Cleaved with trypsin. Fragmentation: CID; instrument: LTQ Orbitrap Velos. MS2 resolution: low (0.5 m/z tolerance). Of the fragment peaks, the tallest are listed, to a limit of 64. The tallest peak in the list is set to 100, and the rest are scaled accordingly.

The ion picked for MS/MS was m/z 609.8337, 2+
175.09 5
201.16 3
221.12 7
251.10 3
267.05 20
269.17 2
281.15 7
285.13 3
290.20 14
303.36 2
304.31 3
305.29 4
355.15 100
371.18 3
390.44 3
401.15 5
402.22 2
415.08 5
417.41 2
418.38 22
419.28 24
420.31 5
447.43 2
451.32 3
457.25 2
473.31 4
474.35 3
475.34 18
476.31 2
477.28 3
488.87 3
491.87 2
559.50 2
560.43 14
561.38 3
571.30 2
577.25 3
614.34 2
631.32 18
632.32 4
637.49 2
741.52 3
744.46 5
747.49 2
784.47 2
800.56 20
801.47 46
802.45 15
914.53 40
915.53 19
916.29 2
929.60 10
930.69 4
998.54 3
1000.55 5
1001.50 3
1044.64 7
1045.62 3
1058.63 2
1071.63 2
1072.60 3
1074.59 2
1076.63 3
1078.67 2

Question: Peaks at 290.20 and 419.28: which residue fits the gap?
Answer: Gap 129.08: glutamate (E), residue mass 129.04.

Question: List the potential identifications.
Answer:
  [iTRAQ8plex]-LGLPDEDR (prob. 99%)

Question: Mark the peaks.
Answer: 175.09 -> y1; 290.20 -> y2; 419.28 -> y3; 631.32 -> y5; 744.46 -> y6; 801.47 -> y7; 418.38 -> b1; 475.34 -> b2; 800.56 -> b5; 929.60 -> b6; 1044.64 -> b7; 390.44 -> a1; 447.43 -> a2; 560.43 -> a3; 420.31 -> y3 iso1; 476.31 -> b2 iso1; 632.32 -> y5 iso1; 802.45 -> y7 iso1; 930.69 -> b6 iso1; 1045.62 -> b7 iso1

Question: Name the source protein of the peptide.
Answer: Chloride channel CLIC-like protein 1 (Clcc1, Q9WU61, Rattus norvegicus), residues 111 to 118.

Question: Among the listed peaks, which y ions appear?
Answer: y1, y2, y3, y5, y6 and y7.